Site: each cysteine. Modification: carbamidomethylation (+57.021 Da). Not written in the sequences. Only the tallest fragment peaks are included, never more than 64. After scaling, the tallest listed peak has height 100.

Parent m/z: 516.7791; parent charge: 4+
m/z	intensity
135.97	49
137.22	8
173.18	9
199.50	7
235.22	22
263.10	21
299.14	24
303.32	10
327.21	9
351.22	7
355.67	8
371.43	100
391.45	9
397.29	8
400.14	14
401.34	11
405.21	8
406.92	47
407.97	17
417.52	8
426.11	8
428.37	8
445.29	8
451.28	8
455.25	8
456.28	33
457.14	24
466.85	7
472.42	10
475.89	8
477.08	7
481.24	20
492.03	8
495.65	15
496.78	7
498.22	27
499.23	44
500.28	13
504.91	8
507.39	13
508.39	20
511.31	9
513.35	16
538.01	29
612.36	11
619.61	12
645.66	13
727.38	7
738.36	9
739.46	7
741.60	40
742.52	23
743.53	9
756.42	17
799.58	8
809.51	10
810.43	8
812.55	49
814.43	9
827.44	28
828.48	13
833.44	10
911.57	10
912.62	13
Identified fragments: 303.32 [y2] | 741.60 [y6] | 371.43 [y6^2] | 812.55 [y7] | 406.92 [y7^2] | 911.57 [y8] | 456.28 [y8^2] | 538.01 [y9^2] | 619.61 [y10^2] | 400.14 [b3] | 513.35 [b4] | 612.36 [b5] | 756.42 [b7] | 827.44 [b8] | 495.65 [b9^2] | 738.36 [b7-18] | 809.51 [b8-18] | 135.97 [imm Y] | 742.52 [y6+i] | 828.48 [b8+i]
Peptide matches: {"FHDIVGSAYYVAPEVLKR": "confident, 99%"}
Modified residues: none | Share of listed intensity explained: 50% | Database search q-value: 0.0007

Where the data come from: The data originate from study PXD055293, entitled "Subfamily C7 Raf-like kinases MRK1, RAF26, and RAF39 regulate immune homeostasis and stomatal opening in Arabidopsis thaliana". The sample was obtained from Arabidopsis thaliana. Recorded for this sample: extract: anti-GFP immunoprecipitation. Digestion enzyme: trypsin. Spectra from Orbitrap Fusion. Expect fragment mass errors of up to 0.5 m/z.